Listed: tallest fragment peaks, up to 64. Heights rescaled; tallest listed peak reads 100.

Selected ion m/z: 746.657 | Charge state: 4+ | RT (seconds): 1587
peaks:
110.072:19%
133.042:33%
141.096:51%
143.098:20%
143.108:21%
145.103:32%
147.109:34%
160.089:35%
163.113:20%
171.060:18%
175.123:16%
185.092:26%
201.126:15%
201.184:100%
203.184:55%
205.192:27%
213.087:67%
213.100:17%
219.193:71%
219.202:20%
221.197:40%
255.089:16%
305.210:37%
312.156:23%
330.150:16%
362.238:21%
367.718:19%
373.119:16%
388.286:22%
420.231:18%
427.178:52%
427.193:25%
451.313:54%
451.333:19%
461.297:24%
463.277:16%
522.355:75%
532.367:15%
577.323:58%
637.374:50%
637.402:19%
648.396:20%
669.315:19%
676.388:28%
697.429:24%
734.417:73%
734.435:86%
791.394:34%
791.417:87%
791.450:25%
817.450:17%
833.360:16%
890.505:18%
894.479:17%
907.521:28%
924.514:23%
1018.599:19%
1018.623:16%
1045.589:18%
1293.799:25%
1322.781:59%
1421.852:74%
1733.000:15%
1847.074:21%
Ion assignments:
* 791.417 = b5
* 734.435 = y4
* 522.355 = y2
* 1421.852 = b8
* 1322.781 = b7
* 577.323 = b3
* 451.313 = y1
* 427.178 = internal PDVD
* 637.374 = y3
* 305.210 = tag ion
* 133.042 = imm. C(cam)
* 676.388 = b4
* 312.156 = internal VPD
* 924.514 = b12++
* 362.238 = b1
* 648.396 = a4
* 367.718 = y4++
* 1045.589 = b14++
* 890.505 = b6
* 894.479 = y5
* 463.277 = b2
* 373.119 = internal C(cam)PD
* 1733.000 = b11
Candidate peptides:
* (itraq8)-GTNVDVK(itraq8)VPDVDLEC(cam)PDAK(itraq8) - 99%
Formula: C108[13C]21H215N32[15N]3O42S
Theoretical neutral mass: 2982.6100 Da
Matched intensity: 43%
Backbone bonds with an ion: 15 of 18
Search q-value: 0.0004
From protein: AHNAK nucleoprotein (Ahnak, E9Q616)
Residues: 1931-1949
Species: Mus musculus
Neutral mass: 2982.599 Da
Order not fixed by the main ion series: P9-V11, L13-E14

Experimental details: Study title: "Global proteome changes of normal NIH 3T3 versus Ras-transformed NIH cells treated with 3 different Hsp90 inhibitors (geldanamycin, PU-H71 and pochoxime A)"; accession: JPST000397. Taxonomy: Mus musculus. Experimental condition: material: cultured fibroblast cells; time: 24 h treatment; medium: DMEM with 10% fetal bovine serum; mixed in run: normal NIH-3T3 and Ras-transformed NIH-3T3 cells treated with vehicle (DMSO), geldanamycin, PU-H71 or pochoxime A. Proteolytic enzyme: trypsin. Acquisition was done on TripleTOF 5600.